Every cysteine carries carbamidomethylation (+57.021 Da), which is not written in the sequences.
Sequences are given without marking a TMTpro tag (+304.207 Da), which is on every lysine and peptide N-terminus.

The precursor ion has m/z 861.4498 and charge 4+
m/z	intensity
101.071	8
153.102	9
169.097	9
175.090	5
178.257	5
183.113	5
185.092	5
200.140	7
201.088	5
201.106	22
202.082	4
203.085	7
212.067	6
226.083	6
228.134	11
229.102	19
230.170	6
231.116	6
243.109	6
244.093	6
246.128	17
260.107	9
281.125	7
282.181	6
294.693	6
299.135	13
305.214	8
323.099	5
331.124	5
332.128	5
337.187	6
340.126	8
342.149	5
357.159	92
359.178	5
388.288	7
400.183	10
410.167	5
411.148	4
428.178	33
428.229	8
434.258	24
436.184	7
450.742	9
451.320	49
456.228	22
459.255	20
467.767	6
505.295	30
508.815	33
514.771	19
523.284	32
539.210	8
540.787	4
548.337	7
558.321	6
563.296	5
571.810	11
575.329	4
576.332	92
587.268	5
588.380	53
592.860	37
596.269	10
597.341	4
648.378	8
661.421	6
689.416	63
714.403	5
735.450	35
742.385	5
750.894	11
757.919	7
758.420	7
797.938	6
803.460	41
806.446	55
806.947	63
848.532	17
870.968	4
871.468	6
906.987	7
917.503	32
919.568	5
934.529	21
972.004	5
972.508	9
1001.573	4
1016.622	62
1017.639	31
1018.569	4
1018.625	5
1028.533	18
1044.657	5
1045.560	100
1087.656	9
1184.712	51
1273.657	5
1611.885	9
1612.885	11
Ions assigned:
y1 451.320
y2 588.380
y2(2+) 294.693
y3 735.450
y4 848.532
y5 919.568
y6 1016.622
y6(2+) 508.815
y7 1087.656
y8 1184.712
y8(2+) 592.860
y10(2+) 714.403
y11(2+) 757.919
y12 1611.885
y12(2+) 806.446
y13(2+) 870.968
y15(2+) 972.004
b1 434.258
b2 505.295
b3 576.332
b4 689.416
b5 803.460
b6 917.503
b7 1045.560
b9 1273.657
y9-H2O(2+) 648.378
y12-NH3(2+) 797.938
b3-H2O 558.321
b7-NH3 1028.533
a3 548.337
a4 661.421
int PA 169.097
int MA-CO 175.090
int PS 185.092
int LN-CO 200.140
int AE 201.088
int PM-CO 201.106
int SN 202.082
int MA 203.085
int NE-H2O 226.083
int LN 228.134
int PM 229.102
int VM 231.116
int NQ 243.109
int NE 244.093
int MQ 260.107
int PSN-H2O 281.125
int PAL 282.181
int PSN 299.135
int SNE 331.124
int MAE 332.128
int PAPA 337.187
int QPM 357.159
int EPSN 428.178
int PMQV 456.228
int PMQVM 587.268
int PSNEPA 596.269
int PAPALF 597.341
imm Q 101.071
whole tag 305.214
y11(2+) iso1 758.420
y12(2+) iso1 806.947
y13(2+) iso1 871.468
y15(2+) iso1 972.508
y12 iso1 1612.885
ID: EAALNNQPMQVMAEPSNEPAPALFHK
Est. probability: 99%
Alternative assignments: none in contention
Chemical formula: C139[13C]14H242N36[15N]4O45S2; Calculated mass: 3441.7670 Da; Mass error: +0.9 ppm; Share of listed intensity explained: 80%; Backbone bonds with an ion: 21 of 25

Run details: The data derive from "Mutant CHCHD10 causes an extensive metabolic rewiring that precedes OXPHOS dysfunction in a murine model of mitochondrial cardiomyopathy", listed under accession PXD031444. This one is from Mus musculus. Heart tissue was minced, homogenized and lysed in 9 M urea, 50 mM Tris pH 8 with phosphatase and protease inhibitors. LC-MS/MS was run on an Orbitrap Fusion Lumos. Experimental condition: material: heart. The protease here was trypsin. Measured on Orbitrap Fusion Lumos (HCD).